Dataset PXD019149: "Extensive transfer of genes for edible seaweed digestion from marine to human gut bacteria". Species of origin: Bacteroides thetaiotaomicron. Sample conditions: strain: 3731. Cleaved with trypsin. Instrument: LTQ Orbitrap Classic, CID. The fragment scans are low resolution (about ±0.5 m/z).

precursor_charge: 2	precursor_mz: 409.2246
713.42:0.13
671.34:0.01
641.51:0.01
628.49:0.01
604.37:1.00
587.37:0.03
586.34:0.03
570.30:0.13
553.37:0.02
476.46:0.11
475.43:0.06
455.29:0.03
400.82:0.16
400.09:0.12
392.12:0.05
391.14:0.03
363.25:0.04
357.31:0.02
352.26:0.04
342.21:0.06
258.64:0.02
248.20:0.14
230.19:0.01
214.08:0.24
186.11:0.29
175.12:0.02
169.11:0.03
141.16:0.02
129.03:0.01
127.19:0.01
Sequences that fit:
- NVQLDTK [firm, 99%]
Modified residues: none
Elemental formula: C34H60N10O13
Explained intensity: 78%
Cleavages seen: 6 of 6
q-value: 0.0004
From protein: Na(+)-translocating NADH-quinone reductase subunit C (nqrC, A0A6I0QNP5)
Precursor neutral mass: 816.435 Da
Marked peaks: y5 604.37; a2 186.11; b2 214.08; y2 248.20; b5 570.30; parent-H2O++ 400.09; y4 476.46; b3 342.21; y6++ 352.26; y3 363.25; y5-H2O 586.34; b4 455.29; b6 671.34